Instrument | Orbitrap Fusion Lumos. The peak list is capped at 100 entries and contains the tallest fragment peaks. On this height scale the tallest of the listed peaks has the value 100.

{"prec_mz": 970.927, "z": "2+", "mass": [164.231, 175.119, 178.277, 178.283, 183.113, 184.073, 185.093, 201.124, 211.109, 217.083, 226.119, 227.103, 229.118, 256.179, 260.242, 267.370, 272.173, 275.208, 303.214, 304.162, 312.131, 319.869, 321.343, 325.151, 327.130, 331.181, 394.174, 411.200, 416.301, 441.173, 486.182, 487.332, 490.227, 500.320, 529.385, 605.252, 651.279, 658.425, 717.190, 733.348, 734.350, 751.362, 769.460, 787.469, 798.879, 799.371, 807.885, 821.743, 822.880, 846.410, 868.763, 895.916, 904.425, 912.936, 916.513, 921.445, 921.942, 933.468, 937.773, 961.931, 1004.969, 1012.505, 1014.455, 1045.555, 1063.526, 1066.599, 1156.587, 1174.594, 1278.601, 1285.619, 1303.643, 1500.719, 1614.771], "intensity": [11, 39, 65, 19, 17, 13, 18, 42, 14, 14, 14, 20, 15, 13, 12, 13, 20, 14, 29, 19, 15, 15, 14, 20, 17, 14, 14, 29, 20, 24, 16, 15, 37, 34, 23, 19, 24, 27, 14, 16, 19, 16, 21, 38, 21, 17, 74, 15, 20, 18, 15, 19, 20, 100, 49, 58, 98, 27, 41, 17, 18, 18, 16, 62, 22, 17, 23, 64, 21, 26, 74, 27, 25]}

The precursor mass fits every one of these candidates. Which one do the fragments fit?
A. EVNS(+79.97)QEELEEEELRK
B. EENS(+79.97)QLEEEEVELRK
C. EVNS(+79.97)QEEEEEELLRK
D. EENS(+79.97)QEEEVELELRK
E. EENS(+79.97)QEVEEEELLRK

C - EVNS(+79.97)QEEEEEELLRK. Matches (b and y ions) = 6 for A, 2 for B, 10 for C, 4 for D and 7 for E.

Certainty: confident
Ion assignments: 201.124: a2 | 211.109: b2-H2O | 229.118: b2 | 303.214: y2 | 325.151: b3-H2O | 416.301: y3 | 529.385: y4 | 658.425: y5 | 769.460: y6-H2O | 787.469: y6 | 807.885: y13-H3PO4++ | 916.513: y7 | 921.942: p-H3PO4++ | 961.931: p-H2O++ | 1045.555: y8 | 1156.587: y9-H2O | 1174.594: y9 | 1285.619: y10-H2O | 1303.643: y10 | 1500.719: y12-H3PO4 | 1614.771: y13-H3PO4